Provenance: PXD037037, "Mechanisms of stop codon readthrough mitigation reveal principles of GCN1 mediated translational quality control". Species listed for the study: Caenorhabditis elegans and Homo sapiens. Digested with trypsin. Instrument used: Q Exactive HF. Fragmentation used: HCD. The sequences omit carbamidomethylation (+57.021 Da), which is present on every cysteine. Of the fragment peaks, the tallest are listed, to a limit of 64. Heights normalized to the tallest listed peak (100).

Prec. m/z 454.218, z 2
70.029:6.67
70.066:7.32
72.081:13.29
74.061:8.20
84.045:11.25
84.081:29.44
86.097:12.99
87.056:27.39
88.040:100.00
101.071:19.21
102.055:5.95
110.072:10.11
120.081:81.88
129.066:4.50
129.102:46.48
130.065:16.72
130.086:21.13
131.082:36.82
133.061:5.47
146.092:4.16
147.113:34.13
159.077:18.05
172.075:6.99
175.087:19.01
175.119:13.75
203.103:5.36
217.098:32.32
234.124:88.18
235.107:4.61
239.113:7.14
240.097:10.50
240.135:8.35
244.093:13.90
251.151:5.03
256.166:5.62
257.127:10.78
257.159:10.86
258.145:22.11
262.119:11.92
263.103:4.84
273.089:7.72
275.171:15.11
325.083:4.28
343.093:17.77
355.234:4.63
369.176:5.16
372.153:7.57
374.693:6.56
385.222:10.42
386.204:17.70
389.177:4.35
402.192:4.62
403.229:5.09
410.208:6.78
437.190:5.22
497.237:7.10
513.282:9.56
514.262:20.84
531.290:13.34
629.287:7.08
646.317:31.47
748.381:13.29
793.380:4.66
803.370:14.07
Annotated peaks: [(147.11, "y1"), (275.17, "y2"), (403.23, "y3"), (531.29, "y4"), (646.32, "y5"), (793.38, "y6"), (262.12, "b2"), (129.10, "y1-18"), (130.09, "y1-17"), (257.16, "y2-18"), (258.15, "y2-17"), (385.22, "y3-18"), (386.20, "y3-17"), (513.28, "y4-18"), (514.26, "y4-17"), (629.29, "y5-17"), (87.06, "a1"), (234.12, "a2"), (372.15, "int DQQ"), (84.05, "immonium Q-17"), (84.08, "immonium K-17"), (88.04, "immonium D"), (101.07, "immonium Q"), (120.08, "immonium F")]
Rank 1: NFDQQQK
ID confidence: confident
Backbone bonds with an ion: 6 of 6 | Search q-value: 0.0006 | From protein: ABC transporter domain-containing protein (abcf-1, Q19554) | Location: 326-332 | Organism: Caenorhabditis elegans | Stretches of unproven order: none